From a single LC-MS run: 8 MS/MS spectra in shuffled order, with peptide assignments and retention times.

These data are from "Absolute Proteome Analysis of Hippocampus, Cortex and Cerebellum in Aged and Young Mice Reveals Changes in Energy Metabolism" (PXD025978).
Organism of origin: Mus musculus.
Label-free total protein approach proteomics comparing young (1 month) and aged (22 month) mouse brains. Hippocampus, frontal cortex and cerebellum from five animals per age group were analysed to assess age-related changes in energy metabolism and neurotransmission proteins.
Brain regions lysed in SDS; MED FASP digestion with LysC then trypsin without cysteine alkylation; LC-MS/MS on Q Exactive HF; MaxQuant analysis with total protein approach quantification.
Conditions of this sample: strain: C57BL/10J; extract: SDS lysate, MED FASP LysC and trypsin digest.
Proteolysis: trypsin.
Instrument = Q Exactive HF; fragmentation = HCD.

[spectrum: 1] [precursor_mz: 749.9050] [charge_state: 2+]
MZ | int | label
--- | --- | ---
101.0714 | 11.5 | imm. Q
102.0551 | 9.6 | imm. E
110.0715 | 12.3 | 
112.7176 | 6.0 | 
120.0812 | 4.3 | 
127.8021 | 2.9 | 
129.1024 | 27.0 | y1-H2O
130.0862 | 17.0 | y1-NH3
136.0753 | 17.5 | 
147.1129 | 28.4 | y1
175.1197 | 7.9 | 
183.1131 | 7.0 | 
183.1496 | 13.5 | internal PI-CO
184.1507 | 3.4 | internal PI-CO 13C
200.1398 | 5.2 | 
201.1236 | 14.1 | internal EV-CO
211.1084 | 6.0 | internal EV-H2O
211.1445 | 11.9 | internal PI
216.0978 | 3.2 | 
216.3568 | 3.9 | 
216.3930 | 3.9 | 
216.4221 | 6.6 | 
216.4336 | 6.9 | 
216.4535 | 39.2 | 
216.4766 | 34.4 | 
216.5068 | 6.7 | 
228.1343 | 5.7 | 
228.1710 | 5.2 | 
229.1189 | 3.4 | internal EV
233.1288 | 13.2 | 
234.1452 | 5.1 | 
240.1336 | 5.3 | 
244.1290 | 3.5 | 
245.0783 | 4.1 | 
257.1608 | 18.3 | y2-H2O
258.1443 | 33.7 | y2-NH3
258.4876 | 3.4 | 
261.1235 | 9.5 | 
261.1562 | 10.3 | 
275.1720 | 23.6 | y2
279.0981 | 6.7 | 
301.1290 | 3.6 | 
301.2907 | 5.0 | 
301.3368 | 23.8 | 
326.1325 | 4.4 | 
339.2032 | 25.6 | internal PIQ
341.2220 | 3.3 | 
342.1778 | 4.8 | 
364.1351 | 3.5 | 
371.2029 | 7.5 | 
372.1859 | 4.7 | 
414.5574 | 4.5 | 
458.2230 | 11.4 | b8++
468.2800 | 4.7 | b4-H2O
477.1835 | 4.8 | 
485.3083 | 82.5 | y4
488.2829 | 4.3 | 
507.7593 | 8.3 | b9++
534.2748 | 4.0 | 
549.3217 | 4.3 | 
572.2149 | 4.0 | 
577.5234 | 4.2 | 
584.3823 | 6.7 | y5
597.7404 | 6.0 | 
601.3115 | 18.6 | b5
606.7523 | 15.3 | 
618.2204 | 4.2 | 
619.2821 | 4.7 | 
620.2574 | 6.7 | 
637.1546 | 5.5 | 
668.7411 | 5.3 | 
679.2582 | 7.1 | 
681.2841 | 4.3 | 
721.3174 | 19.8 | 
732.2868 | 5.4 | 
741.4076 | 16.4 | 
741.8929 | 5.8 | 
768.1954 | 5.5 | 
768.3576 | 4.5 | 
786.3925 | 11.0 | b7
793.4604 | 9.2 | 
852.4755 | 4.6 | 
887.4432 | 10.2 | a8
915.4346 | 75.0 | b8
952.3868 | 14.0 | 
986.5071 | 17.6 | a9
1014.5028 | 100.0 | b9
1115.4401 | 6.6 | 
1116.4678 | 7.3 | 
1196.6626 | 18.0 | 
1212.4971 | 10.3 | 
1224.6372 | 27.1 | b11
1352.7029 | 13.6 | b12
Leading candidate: RVMVDANEVPIQK (almost certain)
Likely co-fragmented peptide: DGLPYCEADYHSK [z=2] - y2 234.1452, y3 371.2029, y8 952.3868, y9 1115.4401, y10 1212.4971
Recorded at 50.5 min

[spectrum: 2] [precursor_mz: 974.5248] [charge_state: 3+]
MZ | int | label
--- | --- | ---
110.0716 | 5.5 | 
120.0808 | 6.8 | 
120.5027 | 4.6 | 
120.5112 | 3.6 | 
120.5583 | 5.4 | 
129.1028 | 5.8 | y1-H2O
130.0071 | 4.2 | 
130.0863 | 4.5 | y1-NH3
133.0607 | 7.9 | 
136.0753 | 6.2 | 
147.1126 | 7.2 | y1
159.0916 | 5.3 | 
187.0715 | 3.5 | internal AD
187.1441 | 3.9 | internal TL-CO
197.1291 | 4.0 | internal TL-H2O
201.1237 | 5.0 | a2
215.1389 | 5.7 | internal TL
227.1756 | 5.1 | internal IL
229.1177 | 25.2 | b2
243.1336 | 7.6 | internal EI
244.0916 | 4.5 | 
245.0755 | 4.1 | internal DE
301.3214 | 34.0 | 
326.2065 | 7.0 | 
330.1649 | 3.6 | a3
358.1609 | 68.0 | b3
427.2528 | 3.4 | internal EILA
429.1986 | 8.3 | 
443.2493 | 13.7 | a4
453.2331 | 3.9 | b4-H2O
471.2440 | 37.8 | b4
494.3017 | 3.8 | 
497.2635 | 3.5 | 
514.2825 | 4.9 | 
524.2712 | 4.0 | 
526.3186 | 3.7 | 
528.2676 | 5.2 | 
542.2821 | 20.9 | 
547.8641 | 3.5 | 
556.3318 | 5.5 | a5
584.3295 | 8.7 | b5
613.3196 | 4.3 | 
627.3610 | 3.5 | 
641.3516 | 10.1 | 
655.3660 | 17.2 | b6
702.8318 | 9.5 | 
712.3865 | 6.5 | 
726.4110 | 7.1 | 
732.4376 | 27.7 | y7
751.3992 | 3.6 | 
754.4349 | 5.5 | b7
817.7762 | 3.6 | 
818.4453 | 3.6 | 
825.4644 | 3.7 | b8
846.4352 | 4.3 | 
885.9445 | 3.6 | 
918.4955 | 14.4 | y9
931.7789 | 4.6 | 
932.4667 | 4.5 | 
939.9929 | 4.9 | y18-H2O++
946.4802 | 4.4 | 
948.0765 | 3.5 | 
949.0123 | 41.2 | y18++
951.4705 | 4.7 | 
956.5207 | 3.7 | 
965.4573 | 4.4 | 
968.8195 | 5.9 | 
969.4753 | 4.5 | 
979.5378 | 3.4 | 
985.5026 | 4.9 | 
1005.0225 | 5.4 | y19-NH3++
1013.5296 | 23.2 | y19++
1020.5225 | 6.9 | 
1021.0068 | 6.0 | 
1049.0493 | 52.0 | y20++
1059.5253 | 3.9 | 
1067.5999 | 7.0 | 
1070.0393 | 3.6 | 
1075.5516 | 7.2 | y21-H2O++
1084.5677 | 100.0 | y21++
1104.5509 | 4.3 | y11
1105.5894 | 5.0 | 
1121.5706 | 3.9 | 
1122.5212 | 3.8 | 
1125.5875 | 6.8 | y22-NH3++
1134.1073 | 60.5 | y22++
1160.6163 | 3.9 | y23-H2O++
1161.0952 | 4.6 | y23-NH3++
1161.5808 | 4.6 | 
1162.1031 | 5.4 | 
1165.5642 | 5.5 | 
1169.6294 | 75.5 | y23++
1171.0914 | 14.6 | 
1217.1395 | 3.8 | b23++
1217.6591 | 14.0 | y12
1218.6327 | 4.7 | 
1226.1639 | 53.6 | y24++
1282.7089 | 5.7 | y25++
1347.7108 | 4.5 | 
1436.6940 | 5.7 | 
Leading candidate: LDEILAVAAEPTLRPDIADADSRAATVK (almost certain)
Recorded at 91.0 min

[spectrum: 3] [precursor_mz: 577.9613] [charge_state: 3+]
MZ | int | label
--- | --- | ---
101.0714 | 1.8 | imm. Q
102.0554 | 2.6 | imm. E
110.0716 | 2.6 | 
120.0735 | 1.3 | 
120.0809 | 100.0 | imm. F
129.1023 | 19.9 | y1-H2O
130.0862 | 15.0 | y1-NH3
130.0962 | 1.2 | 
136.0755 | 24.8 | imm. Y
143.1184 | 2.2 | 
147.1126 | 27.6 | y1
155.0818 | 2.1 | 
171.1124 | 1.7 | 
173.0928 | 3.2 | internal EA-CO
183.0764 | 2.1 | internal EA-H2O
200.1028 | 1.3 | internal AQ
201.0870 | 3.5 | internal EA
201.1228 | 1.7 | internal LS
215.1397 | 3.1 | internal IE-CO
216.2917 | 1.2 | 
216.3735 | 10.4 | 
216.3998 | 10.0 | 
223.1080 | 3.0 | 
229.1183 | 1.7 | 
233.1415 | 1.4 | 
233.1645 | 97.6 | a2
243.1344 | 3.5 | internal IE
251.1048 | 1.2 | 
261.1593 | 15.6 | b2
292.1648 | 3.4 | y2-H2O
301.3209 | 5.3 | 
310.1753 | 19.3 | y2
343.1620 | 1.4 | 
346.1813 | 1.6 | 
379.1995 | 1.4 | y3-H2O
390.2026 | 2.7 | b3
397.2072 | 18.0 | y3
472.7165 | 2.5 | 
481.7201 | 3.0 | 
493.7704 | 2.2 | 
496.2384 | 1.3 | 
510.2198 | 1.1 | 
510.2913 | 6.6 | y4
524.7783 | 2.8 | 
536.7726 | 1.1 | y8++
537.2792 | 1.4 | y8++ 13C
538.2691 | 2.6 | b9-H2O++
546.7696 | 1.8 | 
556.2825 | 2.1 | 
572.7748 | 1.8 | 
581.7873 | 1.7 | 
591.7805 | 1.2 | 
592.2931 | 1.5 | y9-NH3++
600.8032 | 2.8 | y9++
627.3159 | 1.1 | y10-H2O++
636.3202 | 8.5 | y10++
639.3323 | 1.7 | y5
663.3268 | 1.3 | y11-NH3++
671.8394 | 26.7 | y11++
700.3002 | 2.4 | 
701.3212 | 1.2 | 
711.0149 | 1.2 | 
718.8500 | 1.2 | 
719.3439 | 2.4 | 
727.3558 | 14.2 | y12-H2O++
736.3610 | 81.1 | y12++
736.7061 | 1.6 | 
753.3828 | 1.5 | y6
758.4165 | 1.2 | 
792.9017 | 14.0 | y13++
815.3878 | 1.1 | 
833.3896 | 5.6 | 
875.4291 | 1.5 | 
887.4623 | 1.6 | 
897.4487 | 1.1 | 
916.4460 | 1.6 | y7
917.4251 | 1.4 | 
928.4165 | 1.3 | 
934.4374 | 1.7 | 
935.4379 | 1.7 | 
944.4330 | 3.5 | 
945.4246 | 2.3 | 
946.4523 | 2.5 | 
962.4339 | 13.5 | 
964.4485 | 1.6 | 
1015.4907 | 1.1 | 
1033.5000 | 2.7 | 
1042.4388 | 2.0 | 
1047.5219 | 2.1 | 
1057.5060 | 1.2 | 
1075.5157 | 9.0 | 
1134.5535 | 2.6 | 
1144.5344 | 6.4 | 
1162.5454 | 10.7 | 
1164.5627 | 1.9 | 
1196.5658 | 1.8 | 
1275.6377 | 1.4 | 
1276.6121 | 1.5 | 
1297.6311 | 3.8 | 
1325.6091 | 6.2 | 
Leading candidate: FIEAAQRYNELSYK (almost certain)
Recorded at 56.5 min

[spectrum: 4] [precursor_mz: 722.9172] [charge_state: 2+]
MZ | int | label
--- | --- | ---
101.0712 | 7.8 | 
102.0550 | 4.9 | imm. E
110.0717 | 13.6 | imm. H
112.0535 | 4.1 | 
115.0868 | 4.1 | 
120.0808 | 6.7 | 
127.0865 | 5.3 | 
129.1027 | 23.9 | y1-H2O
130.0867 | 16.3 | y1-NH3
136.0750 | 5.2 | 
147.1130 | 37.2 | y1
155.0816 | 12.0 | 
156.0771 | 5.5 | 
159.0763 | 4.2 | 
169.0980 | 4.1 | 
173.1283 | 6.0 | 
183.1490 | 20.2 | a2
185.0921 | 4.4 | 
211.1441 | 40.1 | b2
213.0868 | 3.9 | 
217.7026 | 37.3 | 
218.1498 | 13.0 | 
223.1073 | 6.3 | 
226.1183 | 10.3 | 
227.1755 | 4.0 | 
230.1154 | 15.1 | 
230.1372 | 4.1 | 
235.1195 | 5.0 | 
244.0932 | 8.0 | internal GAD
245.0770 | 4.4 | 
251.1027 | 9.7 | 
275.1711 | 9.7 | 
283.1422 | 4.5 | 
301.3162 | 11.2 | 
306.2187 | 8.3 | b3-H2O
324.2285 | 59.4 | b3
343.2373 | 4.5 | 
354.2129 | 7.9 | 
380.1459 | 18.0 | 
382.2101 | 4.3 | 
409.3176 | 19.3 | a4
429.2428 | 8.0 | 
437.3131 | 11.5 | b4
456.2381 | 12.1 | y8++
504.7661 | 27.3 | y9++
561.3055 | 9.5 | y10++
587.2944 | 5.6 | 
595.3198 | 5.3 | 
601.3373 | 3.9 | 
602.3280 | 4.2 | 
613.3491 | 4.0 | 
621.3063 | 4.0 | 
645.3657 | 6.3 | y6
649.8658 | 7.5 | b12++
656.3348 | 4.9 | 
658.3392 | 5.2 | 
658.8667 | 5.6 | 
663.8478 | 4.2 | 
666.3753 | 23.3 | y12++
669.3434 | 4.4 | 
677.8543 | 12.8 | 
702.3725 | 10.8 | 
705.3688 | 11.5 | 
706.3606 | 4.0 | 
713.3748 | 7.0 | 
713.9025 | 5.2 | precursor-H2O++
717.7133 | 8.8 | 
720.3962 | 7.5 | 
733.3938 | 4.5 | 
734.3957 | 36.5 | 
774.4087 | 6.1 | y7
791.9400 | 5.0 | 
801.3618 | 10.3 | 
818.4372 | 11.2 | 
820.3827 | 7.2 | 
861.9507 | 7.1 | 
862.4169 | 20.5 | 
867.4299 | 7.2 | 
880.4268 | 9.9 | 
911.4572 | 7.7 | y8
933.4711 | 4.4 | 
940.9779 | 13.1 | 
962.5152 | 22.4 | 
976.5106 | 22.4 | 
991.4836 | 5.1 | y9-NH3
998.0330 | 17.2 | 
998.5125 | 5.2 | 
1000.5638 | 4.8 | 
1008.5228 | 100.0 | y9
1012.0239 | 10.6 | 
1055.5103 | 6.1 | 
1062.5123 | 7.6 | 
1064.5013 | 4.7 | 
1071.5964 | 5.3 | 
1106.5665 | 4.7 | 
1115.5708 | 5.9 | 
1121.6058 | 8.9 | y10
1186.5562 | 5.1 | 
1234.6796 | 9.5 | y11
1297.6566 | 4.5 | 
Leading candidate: LPLLPHEVRGADK (almost certain)
Recorded at 48.9 min

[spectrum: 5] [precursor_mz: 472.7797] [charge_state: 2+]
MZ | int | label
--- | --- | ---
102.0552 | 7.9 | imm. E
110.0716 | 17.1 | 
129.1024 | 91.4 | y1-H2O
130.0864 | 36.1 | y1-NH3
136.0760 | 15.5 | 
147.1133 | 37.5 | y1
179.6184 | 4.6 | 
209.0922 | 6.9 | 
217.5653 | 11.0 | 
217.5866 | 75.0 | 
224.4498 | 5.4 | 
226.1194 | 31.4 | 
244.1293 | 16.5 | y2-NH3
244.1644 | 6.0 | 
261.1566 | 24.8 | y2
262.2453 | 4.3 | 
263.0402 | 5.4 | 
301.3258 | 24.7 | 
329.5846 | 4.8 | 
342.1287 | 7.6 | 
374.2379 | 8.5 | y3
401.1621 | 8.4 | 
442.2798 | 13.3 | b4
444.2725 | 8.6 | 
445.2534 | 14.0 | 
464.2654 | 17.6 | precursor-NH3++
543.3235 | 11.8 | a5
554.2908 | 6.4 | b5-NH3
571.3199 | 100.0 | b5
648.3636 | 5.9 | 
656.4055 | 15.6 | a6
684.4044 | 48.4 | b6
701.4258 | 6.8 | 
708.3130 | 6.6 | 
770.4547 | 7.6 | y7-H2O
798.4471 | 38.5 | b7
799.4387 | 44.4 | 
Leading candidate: RITAELNK (highly likely)
Recorded at 20.9 min

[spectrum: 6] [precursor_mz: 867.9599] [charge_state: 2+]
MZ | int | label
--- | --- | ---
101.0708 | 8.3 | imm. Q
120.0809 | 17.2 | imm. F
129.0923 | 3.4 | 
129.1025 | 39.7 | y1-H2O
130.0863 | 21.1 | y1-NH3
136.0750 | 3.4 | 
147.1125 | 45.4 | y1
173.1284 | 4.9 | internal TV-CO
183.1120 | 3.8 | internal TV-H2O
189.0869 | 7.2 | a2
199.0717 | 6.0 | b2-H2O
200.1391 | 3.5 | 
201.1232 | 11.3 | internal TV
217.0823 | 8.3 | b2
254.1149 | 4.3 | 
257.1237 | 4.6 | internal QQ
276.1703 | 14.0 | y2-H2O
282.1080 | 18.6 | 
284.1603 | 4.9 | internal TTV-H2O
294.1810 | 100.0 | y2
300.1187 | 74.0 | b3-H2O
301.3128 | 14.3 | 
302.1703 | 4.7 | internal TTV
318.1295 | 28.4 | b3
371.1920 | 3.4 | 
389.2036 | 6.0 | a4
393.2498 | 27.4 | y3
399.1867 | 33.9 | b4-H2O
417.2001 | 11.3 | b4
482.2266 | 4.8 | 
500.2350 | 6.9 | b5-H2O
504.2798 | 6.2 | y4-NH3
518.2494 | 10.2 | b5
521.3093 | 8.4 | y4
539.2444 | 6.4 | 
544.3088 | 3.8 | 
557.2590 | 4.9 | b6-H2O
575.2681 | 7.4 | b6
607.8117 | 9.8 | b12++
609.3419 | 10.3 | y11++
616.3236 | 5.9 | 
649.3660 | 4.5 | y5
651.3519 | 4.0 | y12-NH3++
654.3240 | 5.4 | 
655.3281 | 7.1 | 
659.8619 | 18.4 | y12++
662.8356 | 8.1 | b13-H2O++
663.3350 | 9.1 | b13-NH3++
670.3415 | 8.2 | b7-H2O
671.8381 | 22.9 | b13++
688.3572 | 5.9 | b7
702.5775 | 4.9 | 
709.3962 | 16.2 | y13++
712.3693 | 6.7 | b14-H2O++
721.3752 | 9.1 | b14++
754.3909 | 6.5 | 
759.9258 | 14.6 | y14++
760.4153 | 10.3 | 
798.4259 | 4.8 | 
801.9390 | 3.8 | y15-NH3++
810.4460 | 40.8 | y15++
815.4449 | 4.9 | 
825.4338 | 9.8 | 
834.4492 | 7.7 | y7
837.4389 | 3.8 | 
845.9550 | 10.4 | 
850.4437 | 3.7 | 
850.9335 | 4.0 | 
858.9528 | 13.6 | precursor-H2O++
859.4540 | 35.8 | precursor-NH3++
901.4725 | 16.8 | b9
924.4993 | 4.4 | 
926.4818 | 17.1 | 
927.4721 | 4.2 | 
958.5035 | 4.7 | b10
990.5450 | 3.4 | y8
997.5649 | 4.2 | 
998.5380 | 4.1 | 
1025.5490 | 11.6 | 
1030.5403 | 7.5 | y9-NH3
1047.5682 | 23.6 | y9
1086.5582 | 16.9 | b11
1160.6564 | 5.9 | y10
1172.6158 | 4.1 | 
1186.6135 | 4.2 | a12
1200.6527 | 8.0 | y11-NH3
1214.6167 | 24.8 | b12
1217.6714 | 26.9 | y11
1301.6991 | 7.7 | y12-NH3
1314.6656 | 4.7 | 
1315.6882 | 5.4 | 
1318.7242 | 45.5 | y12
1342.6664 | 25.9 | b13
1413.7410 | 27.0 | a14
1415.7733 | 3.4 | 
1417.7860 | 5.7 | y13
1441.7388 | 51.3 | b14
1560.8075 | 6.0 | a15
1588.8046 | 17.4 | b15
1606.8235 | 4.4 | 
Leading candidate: DTTVTGLGRGQQQVFK (almost certain)
Recorded at 53.0 min

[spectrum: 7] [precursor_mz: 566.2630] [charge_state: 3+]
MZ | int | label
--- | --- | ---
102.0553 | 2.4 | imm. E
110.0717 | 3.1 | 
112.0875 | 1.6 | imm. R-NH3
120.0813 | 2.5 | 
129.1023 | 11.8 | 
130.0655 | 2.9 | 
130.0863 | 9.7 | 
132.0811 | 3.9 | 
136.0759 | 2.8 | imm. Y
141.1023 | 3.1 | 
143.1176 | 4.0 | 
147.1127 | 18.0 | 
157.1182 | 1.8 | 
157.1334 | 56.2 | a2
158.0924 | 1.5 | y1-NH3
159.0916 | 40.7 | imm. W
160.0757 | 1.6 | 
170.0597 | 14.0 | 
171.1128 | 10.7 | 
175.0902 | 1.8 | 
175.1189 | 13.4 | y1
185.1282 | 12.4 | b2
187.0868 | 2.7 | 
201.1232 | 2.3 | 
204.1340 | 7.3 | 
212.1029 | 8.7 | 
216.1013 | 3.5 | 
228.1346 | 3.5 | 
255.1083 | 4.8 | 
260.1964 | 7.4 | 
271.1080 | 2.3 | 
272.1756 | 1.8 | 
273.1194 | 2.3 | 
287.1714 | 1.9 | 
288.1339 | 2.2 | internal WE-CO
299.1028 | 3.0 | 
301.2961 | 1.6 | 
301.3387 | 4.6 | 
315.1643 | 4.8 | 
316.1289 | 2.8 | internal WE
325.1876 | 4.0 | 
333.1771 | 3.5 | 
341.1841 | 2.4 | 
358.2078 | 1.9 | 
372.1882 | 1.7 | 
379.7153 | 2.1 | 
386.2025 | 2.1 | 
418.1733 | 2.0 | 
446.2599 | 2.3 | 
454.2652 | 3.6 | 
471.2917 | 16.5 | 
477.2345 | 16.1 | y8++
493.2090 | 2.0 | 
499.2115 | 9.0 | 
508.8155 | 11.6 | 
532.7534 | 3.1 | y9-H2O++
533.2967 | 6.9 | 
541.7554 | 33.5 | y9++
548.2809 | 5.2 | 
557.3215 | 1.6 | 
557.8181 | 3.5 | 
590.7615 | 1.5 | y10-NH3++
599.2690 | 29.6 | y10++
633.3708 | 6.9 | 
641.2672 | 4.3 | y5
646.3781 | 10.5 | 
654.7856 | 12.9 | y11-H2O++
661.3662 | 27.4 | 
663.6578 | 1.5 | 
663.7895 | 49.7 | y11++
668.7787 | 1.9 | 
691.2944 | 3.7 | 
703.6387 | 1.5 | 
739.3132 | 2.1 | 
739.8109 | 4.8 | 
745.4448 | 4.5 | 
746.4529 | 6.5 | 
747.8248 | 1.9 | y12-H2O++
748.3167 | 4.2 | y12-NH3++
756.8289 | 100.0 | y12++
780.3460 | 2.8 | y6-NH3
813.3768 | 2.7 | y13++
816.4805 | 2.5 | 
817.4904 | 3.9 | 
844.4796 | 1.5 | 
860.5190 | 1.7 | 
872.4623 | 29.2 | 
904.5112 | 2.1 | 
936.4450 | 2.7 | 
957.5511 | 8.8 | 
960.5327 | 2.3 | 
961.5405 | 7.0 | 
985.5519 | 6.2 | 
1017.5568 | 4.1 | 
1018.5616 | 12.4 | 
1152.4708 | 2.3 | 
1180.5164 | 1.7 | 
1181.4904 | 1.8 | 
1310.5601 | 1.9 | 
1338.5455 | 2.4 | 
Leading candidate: ALWEDEGVRACYER (almost certain)
Recorded at 62.7 min

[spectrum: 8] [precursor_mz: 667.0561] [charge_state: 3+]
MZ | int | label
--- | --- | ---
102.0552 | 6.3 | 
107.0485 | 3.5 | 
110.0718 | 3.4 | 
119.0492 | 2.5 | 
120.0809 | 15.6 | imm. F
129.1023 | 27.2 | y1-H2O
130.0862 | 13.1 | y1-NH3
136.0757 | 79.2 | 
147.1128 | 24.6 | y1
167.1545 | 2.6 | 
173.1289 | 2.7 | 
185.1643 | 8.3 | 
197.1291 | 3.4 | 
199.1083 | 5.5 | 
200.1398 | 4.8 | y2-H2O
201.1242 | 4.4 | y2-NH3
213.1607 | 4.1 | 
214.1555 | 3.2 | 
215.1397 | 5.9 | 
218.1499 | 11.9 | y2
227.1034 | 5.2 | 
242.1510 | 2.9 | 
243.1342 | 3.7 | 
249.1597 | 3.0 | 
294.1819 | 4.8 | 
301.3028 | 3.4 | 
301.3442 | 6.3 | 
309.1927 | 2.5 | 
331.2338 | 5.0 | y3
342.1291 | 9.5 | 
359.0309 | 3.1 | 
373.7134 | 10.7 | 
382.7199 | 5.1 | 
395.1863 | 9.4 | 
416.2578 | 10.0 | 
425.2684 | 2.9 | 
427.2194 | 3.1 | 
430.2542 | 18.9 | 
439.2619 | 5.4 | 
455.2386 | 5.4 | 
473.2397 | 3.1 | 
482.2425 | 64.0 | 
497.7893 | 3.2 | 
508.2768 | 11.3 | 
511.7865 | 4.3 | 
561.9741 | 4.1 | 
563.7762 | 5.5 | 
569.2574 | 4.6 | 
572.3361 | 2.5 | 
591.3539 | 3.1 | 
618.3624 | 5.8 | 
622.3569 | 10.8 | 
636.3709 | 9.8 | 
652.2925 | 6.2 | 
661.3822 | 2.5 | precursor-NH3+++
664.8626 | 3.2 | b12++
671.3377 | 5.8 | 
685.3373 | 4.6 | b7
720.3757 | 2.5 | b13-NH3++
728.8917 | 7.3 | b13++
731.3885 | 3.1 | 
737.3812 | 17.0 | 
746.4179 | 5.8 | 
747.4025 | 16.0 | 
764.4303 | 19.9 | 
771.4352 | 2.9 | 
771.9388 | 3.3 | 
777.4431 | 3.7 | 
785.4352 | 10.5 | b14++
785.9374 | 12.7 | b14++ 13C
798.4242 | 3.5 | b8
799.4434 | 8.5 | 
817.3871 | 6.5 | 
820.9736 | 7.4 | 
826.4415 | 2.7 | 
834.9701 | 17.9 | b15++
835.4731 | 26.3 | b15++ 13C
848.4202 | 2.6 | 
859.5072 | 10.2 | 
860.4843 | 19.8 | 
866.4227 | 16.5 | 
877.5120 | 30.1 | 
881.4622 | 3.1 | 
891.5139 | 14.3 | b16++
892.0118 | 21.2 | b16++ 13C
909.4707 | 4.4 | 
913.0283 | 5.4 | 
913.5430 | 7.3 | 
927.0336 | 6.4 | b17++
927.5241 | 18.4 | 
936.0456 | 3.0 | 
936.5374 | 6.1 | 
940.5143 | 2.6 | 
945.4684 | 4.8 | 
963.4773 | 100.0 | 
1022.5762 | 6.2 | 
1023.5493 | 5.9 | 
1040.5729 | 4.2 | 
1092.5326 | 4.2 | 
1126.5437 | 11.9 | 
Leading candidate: SRQANAGLFNLRQIVLAK (almost certain)
Recorded at 80.8 min